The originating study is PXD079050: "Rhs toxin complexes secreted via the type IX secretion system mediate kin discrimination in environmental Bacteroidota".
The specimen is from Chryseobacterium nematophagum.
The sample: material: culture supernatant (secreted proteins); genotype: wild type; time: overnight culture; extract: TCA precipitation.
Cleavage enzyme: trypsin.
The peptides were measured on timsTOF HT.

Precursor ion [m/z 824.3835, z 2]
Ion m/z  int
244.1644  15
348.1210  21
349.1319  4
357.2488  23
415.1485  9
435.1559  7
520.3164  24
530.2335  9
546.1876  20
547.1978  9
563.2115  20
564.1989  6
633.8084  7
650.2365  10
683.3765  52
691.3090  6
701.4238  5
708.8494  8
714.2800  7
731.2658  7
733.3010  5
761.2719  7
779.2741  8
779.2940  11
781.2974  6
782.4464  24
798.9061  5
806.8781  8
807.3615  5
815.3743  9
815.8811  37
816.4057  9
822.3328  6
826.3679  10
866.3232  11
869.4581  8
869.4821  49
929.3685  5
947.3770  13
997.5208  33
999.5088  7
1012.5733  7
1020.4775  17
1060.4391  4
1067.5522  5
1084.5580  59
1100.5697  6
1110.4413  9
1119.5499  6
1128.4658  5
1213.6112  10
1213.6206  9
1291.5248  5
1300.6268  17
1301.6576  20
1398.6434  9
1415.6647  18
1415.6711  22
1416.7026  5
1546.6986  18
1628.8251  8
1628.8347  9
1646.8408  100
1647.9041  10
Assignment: TMDSQ[Deamidated]SQSVYYLPK (99%)
Monoisotopic mass: 1646.7498 Da; Precursor mass error: +1.6 ppm; Source protein: Thiol-activated cytolysin (D1632_04095, A0A3M7LHV7); Location: 411-424; Species: Chryseobacterium nematophagum; Order not fixed by the main ion series: P13-K14
Peak assignments:
- y2, 244.16
- y3, 357.25
- y4, 520.32
- y5, 683.38
- y6, 782.45
- y7, 869.48
- y8, 997.52
- y9, 1084.56
- y10, 1213.61
- y11, 1300.63
- y12, 1415.67
- y13, 1546.70
- b3, 348.12
- b4, 435.16
- b5, 564.20
- b7, 779.29
- b8, 866.32
- b10, 1128.47
- b11, 1291.52
- y9-17, 1067.55
- y12-17, 1398.64
- b5-18, 546.19
- b7-18, 761.27
- b9-18, 947.38
- b10-18, 1110.44
- parent-18(2+), 815.37
- parent-17(2+), 815.88